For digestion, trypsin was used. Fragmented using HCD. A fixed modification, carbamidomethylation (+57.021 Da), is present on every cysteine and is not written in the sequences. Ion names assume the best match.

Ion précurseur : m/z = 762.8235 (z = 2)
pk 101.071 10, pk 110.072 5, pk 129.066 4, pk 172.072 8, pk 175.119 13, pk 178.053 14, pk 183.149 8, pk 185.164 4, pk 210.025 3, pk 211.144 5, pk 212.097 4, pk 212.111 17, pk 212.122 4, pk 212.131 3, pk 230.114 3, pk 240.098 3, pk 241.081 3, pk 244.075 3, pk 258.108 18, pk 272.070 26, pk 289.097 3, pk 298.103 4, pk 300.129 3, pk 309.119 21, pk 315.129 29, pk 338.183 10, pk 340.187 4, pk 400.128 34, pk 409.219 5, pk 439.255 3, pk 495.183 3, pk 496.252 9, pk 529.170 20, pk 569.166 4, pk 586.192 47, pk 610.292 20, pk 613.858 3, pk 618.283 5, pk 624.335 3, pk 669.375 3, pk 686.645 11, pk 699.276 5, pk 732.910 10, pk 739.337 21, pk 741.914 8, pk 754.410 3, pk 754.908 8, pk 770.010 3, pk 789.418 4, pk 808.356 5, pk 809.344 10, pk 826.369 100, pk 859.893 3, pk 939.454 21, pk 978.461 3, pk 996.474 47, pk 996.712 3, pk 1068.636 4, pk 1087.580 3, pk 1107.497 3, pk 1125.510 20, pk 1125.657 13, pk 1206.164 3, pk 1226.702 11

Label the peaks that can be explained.
826.369 (y7), 996.474 (y9), 586.192 (b5), 400.128 (b3), 315.129 (int(QEG)), 272.070 (b2), 939.454 (y8), 739.337 (y6), 610.292 (y5), 529.170 (b4), 1125.510 (y10), 258.108 (int(QE)), 175.119 (y1), 338.183 (y2), 101.071 (immonium Q), 809.344 (y7-NH3), 496.252 (y4), 808.356 (y7-H2O), 409.219 (y3), 699.276 (b6), 618.283 (y11-H2O++), 569.166 (b5-NH3), 978.461 (y9-H2O), 1107.497 (y10-H2O), 289.097 (int(CQ)), 230.114 (int(QE-CO)), 244.075 (a2), 240.098 (int(QE-H2O))

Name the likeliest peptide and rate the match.
[-17.0265]-QCQEGLSENSAYR (prob. 99%)

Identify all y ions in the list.
y1, y2, y3, y4, y5, y6, y7, y8, y9 and y10.

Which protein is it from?
YY1-associated protein 1 (YY1AP1, Q9H869), residues 733 to 745.

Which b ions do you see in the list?
b2, b3, b4, b5 and b6.

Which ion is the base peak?
m/z: 826.369 | Ion: y7 | Description: the last 7 residues (SENSAYR), charge 1+